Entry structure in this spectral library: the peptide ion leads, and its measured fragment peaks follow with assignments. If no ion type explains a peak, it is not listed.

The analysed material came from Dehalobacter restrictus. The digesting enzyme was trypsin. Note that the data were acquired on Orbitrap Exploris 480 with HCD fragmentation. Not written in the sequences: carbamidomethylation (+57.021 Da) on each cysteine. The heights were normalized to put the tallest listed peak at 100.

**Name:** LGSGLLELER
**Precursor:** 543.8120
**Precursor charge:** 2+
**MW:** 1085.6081
143.118 / 27 (a2)
171.113 / 43 (b2)
175.119 / 38 (y1)
199.180 / 22 (internal LL-CO)
215.139 / 18 (internal LE-CO)
227.176 / 12 (internal LL)
240.134 / 10 (b3-H2O)
243.134 / 19 (internal LE)
258.145 / 16 (b3)
284.197 / 6 (internal GLL)
287.172 / 11 (a4)
297.156 / 10 (b4-H2O)
304.161 / 7 (y2)
315.167 / 10 (b4)
417.246 / 24 (y3)
478.264 / 10 (y9-H2O++)
546.288 / 51 (y4)
659.372 / 100 (y5)
772.455 / 18 (y6)
829.478 / 37 (y7)
916.510 / 47 (y8)
955.520 / 10 (y9-H2O)
973.530 / 96 (y9)
Reliability: secure

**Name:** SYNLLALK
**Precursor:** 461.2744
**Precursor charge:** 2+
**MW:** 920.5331
129.102 / 5 (y1-H2O)
130.086 / 5 (y1-NH3)
136.076 / 19 (imm Y)
147.113 / 11 (y1)
157.134 / 1 (internal LA-CO)
185.129 / 3 (internal LA)
200.140 / 6 (internal NL-CO)
223.108 / 100 (a2)
227.176 / 2 (internal LL)
228.135 / 9 (internal NL)
242.187 / 2 (y2-H2O)
251.103 / 7 (b2)
260.197 / 9 (y2)
278.114 / 3 (internal YN)
298.213 / 4 (internal LLA)
313.224 / 3 (y3-H2O)
331.234 / 14 (y3)
341.218 / 13 (internal NLL)
365.145 / 4 (b3)
412.255 / 12 (internal NLLA)
444.318 / 10 (y4)
557.401 / 8 (y5)
654.418 / 6 (y6-NH3)
671.445 / 31 (y6)
834.505 / 2 (y7)
Reliability: secure